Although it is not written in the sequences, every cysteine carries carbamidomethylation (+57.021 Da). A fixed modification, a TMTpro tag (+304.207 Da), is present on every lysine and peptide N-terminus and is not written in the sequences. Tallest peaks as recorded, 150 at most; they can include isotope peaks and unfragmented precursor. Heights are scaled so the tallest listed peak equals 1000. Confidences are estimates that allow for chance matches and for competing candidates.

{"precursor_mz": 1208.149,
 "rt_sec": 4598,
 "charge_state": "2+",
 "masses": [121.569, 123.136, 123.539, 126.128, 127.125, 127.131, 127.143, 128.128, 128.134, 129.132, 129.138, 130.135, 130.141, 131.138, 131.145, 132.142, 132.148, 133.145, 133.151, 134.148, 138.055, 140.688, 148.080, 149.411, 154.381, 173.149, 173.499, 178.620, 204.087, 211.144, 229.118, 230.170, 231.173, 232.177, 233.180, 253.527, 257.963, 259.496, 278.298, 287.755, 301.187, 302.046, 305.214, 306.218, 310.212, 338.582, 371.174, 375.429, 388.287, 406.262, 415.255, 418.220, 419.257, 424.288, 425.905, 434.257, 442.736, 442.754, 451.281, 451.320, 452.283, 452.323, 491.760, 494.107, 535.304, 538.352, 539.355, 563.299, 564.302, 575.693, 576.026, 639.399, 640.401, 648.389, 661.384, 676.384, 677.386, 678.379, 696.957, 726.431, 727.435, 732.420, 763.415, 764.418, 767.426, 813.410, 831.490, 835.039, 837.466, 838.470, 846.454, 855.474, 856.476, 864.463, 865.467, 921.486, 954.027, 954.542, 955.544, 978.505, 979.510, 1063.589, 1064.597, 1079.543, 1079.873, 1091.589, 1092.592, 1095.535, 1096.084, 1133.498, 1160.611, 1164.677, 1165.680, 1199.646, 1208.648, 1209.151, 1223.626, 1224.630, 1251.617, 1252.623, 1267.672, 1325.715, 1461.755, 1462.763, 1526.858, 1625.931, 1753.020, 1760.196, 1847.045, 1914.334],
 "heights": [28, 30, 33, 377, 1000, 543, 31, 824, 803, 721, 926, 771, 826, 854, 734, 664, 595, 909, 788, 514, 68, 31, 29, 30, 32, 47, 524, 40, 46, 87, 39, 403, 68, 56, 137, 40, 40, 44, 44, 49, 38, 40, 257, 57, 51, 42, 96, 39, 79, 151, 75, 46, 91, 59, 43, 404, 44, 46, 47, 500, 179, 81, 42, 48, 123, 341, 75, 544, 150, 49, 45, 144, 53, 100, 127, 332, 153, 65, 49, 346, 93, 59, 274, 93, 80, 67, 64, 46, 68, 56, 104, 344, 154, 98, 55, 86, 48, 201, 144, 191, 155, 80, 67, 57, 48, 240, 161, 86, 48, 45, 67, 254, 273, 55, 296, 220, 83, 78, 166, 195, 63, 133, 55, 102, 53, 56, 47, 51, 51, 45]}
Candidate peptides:
1. EELSTGGLCPLVESTSK (prob. 0.99)
Elemental formula: C91[13C]14H177N21[15N]4O36S | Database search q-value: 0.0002 | Precursor neutral mass: 2414.283 Da | Order not shown by the fragments: P10-L11
Marked peaks:
127.125  tag reporter
129.138  tag reporter
133.145  tag reporter
131.138  tag reporter
130.141  tag reporter
128.128  tag reporter
128.134  tag reporter
133.151  tag reporter
130.135  tag reporter
131.145  tag reporter
129.132  tag reporter
132.142  tag reporter
132.148  tag reporter
563.299  b2
127.131  tag reporter
134.148  tag reporter
451.320  y1
434.257  b1
126.128  tag reporter
726.431  y4
855.474  y5
538.352  y2
676.384  b3
763.415  b4
1165.680  y8 13C
305.214  intact tag
1164.677  y8
1091.589  b8
954.542  y6
1252.623  b9 13C
978.505  b7
1251.617  b9
1092.592  b8 13C
979.510  b7 13C
856.476  y5 13C
677.386  b3 13C
406.262  a1
564.302  b2 13C
639.399  y3
955.544  y6 13C
535.304  a2
846.454  b5-H2O
648.389  a3
864.463  b5
371.174  int. LCP
727.435  y4 13C
764.418  b4 13C
211.144  int. PL
921.486  b6
1223.626  a9
452.323  y1 13C
1063.589  a8
1224.630  a9 13C
539.355  y2 13C
837.466  y5-H2O
1064.597  a8 13C
306.218  intact tag 13C
838.470  y5-H2O 13C
1199.646  prec-NH3 2+
865.467  b5 13C
1461.755  b11
640.401  y3 13C
310.212  int. PLV
229.118  int. VE

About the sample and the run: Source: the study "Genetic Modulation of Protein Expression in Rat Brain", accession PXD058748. In terms of species, the sample is from Rattus norvegicus. Recorded for this sample: material: whole brain. The protease used was trypsin. Mass spectrometer Orbitrap Fusion, fragmentation HCD.